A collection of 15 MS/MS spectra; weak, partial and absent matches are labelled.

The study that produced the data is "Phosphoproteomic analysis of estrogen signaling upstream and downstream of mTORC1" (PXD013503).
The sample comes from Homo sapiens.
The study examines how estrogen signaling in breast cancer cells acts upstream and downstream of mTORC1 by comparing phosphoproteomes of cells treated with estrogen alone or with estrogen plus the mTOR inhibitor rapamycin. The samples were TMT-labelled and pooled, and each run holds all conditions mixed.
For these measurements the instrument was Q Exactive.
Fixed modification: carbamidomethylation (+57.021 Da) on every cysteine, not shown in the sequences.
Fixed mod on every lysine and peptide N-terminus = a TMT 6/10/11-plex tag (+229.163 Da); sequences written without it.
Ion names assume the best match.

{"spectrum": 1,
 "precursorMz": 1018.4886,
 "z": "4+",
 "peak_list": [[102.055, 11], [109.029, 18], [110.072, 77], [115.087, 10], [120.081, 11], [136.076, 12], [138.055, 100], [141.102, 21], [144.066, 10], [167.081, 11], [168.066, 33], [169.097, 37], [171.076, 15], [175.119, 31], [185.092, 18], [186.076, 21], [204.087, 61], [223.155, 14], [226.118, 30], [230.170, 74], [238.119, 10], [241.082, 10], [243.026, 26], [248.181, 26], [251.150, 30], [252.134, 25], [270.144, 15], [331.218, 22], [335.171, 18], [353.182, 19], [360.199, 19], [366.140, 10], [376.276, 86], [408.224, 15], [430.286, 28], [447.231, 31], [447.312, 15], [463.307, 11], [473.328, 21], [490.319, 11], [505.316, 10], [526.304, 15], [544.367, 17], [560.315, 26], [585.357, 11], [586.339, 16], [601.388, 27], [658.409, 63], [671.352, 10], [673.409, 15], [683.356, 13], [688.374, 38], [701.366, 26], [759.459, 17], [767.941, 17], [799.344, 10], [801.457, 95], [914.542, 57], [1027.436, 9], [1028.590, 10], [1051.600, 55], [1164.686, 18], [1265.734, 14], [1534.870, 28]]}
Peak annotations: none made
Candidate: unknown

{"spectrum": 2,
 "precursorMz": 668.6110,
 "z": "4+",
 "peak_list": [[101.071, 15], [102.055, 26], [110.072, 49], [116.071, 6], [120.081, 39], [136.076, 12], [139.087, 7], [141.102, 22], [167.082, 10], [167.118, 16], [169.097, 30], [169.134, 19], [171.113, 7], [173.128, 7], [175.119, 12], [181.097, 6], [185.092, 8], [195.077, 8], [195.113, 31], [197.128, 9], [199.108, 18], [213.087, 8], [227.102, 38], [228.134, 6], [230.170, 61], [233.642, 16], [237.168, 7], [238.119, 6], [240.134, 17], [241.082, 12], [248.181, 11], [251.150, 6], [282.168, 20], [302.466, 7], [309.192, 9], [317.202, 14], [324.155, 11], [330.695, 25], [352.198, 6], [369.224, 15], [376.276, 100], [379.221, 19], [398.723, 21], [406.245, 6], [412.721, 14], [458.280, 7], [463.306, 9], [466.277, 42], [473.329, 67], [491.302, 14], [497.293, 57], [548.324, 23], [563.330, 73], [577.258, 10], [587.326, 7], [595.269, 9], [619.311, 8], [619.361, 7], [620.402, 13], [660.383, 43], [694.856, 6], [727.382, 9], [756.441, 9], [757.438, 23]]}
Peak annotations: none made
Candidate: none found

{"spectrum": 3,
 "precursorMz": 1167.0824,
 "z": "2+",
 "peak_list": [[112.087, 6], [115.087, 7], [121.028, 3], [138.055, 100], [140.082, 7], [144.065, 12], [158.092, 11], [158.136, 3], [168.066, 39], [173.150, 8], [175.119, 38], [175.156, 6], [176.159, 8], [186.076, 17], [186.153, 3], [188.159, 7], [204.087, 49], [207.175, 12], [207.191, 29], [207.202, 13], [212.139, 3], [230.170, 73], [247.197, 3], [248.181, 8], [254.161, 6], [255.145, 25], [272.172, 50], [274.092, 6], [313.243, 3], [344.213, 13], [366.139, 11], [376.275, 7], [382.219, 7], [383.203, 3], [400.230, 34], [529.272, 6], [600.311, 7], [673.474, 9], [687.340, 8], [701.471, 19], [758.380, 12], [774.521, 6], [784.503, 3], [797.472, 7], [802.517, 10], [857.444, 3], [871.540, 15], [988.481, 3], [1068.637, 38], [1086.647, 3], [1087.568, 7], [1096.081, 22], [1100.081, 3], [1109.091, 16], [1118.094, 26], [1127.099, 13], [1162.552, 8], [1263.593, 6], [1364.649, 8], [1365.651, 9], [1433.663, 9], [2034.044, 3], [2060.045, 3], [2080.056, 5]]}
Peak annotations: y1 +R = 175.119 | y2 +P = 272.172 | y3 +Q = 400.230 | y4 +E = 529.272 | y5 +A = 600.311 | y6 +S = 687.340 | y7 +A = 758.380 | y8 +V = 857.444 | y9 +M = 988.481 | y11 +SS = 1162.552 | y12 +T = 1263.593 | y13 +T = 1364.649 | b1 +N = 344.213 | b2 +K = 701.471 | b3 +T = 802.517 | y1-NH3 = 158.092 | y2-H2O = 254.161 | y2-NH3 = 255.145 | y3-H2O = 382.219 | y3-NH3 = 383.203 | y14-H3PO4 = 1433.663 | b3-H2O = 784.503 | b4-H3PO4 = 871.540 | a2 = 673.474 | a3 = 774.521 | parent-H3PO4^2 = 1118.094 | R-NH3 immonium = 112.087 | cleaved tag = 230.170 | y13 iso1 = 1365.651
Candidate: NKTS(+79.97)TTSSMVASAEQPR
Confidence in the match: 95%
Close rivals: n/a
Mass error: +0.1 ppm

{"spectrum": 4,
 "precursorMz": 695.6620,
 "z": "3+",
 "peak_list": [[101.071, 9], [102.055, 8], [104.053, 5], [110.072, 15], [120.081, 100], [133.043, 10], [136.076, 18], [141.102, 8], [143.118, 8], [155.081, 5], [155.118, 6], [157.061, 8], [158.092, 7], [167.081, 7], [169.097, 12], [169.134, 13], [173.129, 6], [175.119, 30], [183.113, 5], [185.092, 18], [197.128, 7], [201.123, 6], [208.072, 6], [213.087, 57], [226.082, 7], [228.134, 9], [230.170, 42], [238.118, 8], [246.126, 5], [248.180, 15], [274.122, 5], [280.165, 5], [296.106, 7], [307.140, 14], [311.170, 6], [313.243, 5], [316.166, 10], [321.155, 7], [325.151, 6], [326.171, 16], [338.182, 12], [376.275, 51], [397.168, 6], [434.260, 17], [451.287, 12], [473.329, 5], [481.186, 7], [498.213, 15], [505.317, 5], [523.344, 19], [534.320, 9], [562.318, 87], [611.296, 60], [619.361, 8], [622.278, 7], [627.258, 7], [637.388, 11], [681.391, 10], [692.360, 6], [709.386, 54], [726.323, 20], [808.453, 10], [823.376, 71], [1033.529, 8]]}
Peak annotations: y1 +R = 175.119 | y2 +Y = 338.182 | y3 +C = 498.213 | y4 +I = 611.296 | y5 +D = 726.323 | y6 +P = 823.376 | b2 +GF = 434.260 | b3 +Q = 562.318 | b4 +F = 709.386 | b5 +V = 808.453 | y1-NH3 = 158.092 | y2-NH3 = 321.155 | y3-NH3 = 481.186 | b4-NH3 = 692.360 | a3 = 534.320 | a4 = 681.391 | int SL-CO = 173.129 | int SL-H2O = 183.113 | int PD-CO = 185.092 | int SL = 201.123 | int PD = 213.087 | int IC-CO = 246.126 | int IC = 274.122 | int LPD = 326.171 | Q immonium = 101.071 | F immonium = 120.081 | C(cam) immonium = 133.043 | Y immonium = 136.076 | cleaved tag = 230.170
Candidate: GFQFVS(+79.97)SSLPDICYR
Confidence in the match: 50%
Close rivals: GFQFVSS(+79.97)SLPDICYR [30%]; GFQFVSSS(+79.97)LPDICYR [20%]
The fragments leave the site open.

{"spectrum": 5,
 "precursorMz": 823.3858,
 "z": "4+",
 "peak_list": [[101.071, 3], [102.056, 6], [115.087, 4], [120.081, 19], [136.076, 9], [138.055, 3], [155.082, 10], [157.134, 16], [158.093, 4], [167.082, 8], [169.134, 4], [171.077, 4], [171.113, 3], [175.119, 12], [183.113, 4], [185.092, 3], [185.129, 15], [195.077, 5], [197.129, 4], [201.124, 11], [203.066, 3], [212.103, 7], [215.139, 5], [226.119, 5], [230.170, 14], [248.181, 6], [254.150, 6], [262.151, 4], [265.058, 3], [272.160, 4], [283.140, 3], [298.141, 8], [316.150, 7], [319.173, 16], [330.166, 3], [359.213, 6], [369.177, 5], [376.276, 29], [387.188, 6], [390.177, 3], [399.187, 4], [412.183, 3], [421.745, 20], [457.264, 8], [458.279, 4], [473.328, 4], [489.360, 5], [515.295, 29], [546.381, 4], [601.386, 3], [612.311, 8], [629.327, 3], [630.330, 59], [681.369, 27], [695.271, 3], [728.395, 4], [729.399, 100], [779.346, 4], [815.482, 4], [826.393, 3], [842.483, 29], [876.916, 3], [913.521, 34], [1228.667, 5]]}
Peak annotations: none made
Candidate: unknown

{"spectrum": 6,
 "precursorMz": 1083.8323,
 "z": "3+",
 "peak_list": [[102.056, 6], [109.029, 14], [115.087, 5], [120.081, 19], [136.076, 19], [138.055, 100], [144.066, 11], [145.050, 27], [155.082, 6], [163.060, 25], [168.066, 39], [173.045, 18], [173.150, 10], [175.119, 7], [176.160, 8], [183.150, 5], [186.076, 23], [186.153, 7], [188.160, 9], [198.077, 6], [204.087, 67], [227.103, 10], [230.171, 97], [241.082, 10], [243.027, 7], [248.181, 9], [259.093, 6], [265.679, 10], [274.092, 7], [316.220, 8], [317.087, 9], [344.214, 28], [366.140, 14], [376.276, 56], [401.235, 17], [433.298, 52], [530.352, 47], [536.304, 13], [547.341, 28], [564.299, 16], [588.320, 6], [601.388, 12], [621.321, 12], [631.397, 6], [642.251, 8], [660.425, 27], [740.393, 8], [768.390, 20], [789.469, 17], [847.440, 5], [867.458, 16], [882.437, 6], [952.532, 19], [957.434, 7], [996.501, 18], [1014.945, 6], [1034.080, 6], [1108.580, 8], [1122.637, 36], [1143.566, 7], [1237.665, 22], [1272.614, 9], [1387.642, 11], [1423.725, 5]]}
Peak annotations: y1 +K = 376.276 | y2 +G = 433.298 | y3 +N = 547.341 | y4 +L = 660.425 | y5 +E = 789.469 | y6 +Y = 952.532 | y8 +AV = 1122.637 | y9 +D = 1237.665 | y11 +AD = 1423.725 | b1 +N = 344.214 | b2 +G = 401.235 | b3 +Y = 564.299 | b4 +G = 621.321 | b5 +F = 768.390 | b6 +V = 867.458 | b7 +E = 996.501 | b8 +F = 1143.566 | b9 +E = 1272.614 | b10 +D = 1387.642 | y14-H3PO4^2 = 882.437 | b15-H3PO4^2 = 957.434 | b16-H3PO4^2 = 1014.945 | a1 = 316.220 | a3 = 536.304 | a5 = 740.393 | E immonium = 102.056 | F immonium = 120.081 | Y immonium = 136.076 | cleaved tag = 230.171
Candidate: NGYGFVEFEDS(+79.97)RDADDAVYELNGK at M+1
Confidence in the match: 99%
Close rivals: n/a

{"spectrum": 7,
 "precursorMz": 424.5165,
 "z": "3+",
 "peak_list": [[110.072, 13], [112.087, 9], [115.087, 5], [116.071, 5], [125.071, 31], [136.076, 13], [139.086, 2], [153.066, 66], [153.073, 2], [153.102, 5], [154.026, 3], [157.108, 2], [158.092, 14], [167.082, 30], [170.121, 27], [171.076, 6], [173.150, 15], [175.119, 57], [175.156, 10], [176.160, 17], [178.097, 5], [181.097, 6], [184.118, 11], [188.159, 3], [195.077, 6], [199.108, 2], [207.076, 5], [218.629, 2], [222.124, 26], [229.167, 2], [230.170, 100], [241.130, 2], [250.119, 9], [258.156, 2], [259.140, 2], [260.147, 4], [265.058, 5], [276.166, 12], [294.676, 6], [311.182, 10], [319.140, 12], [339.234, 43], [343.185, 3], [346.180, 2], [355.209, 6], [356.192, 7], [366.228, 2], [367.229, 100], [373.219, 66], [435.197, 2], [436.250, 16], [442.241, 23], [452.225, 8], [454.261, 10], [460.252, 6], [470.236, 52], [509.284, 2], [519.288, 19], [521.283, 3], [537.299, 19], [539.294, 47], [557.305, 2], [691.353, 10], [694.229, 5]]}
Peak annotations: y1 +R = 175.119 | y2 +T = 276.166 | y3 +P = 373.219 | y5^2 +PS(+79.97) = 319.140 | b1 +H = 367.229 | b1^2 = 184.118 | b2 +S = 454.261 | y1-H2O = 157.108 | y1-NH3 = 158.092 | y2-H2O = 258.156 | y2-NH3 = 259.140 | y3-H2O = 355.209 | y3-NH3 = 356.192 | y4-H3PO4 = 442.241 | y5-H3PO4 = 539.294 | b2-H2O = 436.250 | b2-H2O^2 = 218.629 | b3-H3PO4 = 537.299 | a1 = 339.234 | int PT-H2O = 181.097 | int PT = 199.108 | int PS(+79.97) = 265.058 | H immonium = 110.072 | R-NH3 immonium = 112.087 | cleaved tag = 230.170
Candidate: HST(+79.97)PS(+79.97)PTR
Confidence in the match: 80%
Close rivals: HS(+79.97)TPS(+79.97)PTR [15%]
The fragments leave the site open.

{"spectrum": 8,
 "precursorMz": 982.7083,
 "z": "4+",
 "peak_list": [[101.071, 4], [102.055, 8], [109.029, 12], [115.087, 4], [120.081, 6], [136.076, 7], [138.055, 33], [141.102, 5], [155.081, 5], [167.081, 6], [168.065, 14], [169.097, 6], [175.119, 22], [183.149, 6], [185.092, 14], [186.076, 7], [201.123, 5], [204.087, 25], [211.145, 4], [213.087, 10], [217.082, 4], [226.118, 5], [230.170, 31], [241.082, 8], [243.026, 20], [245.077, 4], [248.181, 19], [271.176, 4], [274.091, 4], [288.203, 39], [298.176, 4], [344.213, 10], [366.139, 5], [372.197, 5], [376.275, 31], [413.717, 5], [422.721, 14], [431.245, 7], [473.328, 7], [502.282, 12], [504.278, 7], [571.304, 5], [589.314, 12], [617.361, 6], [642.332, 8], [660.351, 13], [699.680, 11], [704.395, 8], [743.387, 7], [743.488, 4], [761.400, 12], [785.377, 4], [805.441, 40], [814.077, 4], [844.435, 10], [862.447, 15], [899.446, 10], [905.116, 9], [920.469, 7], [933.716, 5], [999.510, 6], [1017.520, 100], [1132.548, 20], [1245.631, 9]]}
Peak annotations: none made
Candidate: no peptide assigned

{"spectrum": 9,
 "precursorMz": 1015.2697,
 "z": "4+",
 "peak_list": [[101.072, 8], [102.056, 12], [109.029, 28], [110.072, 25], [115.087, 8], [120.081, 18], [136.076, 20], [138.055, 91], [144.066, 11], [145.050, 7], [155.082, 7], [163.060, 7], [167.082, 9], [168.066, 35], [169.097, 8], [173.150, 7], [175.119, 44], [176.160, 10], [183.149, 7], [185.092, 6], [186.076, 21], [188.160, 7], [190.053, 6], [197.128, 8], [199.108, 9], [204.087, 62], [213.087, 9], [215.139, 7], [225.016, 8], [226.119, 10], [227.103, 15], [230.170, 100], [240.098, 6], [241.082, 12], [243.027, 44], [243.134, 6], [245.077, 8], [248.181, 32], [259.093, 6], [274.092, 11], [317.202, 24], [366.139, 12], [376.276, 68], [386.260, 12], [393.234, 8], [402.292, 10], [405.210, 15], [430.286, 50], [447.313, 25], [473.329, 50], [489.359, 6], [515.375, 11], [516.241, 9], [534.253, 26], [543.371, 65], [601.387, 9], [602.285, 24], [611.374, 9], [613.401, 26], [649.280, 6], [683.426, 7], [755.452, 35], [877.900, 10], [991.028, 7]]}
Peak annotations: none made
Candidate: unknown

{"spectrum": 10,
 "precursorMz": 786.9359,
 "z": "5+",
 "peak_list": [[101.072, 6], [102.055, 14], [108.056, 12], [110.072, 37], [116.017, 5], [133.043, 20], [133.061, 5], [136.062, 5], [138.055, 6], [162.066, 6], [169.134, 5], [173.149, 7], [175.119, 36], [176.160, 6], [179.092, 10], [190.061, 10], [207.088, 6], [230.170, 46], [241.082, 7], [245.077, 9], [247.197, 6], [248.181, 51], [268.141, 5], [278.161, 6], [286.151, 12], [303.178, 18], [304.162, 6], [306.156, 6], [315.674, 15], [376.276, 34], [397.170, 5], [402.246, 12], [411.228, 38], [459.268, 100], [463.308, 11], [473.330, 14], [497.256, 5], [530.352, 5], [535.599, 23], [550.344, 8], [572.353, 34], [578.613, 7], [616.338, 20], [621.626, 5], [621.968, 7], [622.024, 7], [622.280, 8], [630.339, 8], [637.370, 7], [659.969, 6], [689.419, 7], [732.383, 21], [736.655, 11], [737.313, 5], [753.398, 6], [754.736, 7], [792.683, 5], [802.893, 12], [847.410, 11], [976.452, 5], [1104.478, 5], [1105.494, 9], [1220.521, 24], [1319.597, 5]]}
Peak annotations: y1 +R = 175.119 | y2 +Q = 303.178 | y3 +V = 402.246 | y4 +G = 459.268 | y5 +L = 572.353 | y6 +C = 732.383 | y7 +D = 847.410 | y8 +E = 976.452 | y9 +E = 1105.494 | y10 +D = 1220.521 | y11 +V = 1319.597 | b3 +RED = 630.339 | b3^2 = 315.674 | b6^2 +KED = 616.338 | b6^3 = 411.228 | b8^3 +EE = 497.256 | b9^2 +D = 802.893 | b9^3 = 535.599 | b10^3 +E = 578.613 | b11^3 +E = 621.626 | b12^3 +D = 659.969 | b14^2 +DD = 1104.478 | b14^3 = 736.655 | y2-NH3 = 286.151 | int ED = 245.077 | Q immonium = 101.072 | E immonium = 102.055 | H immonium = 110.072 | C(cam) immonium = 133.043 | cleaved tag = 230.170 | b11^3 iso1 = 621.968
Candidate: REDKEDEEDEEDDDVS(+79.97)HVDEEDCLGVQR at M+1
Confidence in the match: 99%
Close rivals: n/a

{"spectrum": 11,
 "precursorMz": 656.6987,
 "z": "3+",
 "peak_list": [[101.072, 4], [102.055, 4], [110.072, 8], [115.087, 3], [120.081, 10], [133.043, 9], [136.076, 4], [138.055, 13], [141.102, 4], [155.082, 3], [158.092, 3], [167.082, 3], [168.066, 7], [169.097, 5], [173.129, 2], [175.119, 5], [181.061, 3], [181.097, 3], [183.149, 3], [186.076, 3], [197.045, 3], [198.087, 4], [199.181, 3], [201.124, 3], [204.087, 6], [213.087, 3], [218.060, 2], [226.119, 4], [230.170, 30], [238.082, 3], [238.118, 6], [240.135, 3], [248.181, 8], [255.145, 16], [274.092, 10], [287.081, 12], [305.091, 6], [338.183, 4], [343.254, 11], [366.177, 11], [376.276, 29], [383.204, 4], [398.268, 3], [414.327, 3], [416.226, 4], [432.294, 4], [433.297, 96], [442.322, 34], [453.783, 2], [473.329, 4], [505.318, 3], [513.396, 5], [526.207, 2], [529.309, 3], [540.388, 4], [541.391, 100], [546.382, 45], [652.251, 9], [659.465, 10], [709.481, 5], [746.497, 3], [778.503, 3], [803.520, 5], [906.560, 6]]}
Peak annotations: none made
Candidate: not identified

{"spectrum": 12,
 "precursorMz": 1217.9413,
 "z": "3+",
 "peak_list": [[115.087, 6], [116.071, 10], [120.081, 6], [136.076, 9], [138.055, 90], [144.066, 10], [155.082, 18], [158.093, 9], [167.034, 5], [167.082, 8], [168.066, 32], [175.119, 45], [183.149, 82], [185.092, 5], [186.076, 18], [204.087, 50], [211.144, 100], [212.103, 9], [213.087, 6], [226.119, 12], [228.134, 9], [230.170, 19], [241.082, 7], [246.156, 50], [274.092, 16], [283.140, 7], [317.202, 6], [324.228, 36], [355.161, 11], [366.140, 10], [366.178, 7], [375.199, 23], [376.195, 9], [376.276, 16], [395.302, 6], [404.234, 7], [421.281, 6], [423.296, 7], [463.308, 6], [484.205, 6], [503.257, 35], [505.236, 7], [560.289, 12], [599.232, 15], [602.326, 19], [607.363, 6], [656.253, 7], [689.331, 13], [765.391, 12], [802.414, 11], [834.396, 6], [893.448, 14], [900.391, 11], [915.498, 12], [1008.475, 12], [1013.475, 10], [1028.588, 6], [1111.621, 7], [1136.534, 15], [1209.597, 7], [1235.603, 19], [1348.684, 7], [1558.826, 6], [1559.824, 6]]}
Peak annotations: none made
Candidate: no confident match

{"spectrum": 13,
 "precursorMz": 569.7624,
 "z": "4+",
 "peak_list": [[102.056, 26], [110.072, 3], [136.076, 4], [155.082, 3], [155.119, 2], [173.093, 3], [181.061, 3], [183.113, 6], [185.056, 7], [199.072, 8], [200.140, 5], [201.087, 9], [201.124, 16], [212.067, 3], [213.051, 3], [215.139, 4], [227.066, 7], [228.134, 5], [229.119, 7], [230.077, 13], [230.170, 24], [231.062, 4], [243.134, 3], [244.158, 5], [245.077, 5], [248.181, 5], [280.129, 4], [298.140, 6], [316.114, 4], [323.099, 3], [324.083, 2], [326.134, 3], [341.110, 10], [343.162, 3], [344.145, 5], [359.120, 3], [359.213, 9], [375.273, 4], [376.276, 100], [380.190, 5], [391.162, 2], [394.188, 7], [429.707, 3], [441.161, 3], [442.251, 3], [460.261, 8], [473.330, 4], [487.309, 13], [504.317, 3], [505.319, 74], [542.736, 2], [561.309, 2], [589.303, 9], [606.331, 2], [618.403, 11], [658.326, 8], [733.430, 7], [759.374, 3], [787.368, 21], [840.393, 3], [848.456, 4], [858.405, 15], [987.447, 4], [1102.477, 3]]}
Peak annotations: y1 +K = 376.276 | y2 +E = 505.319 | y3 +L = 618.403 | y4 +D = 733.430 | y5 +D = 848.456 | b1 +E = 359.213 | b2 +T = 460.261 | b3 +E = 589.303 | y2-H2O = 487.309 | y2-H2O^2 = 244.158 | b2-H2O = 442.251 | b4-H3PO4 = 658.326 | b5-H3PO4 = 787.368 | b6-H3PO4 = 858.405 | b7-H3PO4 = 987.447 | b8-H3PO4 = 1102.477 | a3 = 561.309 | int EA-CO = 173.093 | int NL-CO = 200.140 | int EA = 201.087 | int LD-CO = 201.124 | int LE-CO = 215.139 | int ED-H2O = 227.066 | int NL = 228.134 | int LD = 229.119 | int DN = 230.077 | int DD = 231.062 | int LE = 243.134 | int ED = 245.077 | int AED = 316.114 | int EDN-H2O = 341.110 | int DNL = 343.162 | int LDD = 344.145 | int EDN = 359.120 | E immonium = 102.056 | cleaved tag = 230.170
Candidate: ETES(+79.97)EAEDNLDDLEK at M+1
Confidence in the match: 98%
Close rivals: n/a

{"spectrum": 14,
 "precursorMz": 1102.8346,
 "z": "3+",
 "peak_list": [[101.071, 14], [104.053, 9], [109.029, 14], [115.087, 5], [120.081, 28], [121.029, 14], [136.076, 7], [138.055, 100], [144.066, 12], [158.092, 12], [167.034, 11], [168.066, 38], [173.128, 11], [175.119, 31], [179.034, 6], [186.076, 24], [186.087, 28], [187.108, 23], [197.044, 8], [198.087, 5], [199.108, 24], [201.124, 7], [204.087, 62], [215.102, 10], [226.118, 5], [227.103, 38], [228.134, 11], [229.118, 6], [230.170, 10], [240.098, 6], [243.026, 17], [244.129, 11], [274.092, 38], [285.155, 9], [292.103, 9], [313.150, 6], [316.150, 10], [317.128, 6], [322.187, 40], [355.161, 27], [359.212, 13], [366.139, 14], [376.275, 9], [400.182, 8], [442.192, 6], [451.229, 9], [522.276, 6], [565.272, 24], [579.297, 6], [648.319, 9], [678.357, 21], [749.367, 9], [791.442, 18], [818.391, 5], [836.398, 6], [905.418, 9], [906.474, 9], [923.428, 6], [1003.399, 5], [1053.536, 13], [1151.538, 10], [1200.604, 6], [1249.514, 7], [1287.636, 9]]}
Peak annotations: none made
Candidate: not identified

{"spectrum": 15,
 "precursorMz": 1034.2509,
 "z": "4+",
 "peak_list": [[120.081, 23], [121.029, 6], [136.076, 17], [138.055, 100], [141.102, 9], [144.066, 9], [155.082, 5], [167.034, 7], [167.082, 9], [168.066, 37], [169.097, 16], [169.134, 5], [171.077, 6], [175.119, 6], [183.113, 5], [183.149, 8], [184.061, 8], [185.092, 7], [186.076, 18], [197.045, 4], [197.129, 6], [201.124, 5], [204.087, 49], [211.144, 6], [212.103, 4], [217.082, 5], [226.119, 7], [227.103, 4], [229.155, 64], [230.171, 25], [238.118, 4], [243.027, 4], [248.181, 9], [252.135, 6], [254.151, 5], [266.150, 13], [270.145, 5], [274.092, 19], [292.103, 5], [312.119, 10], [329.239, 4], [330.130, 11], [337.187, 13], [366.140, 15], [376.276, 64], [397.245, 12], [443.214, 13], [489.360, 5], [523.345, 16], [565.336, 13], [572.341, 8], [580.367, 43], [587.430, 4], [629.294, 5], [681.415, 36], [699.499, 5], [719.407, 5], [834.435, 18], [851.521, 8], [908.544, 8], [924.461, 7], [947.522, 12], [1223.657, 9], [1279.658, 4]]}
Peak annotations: none made
Candidate: none found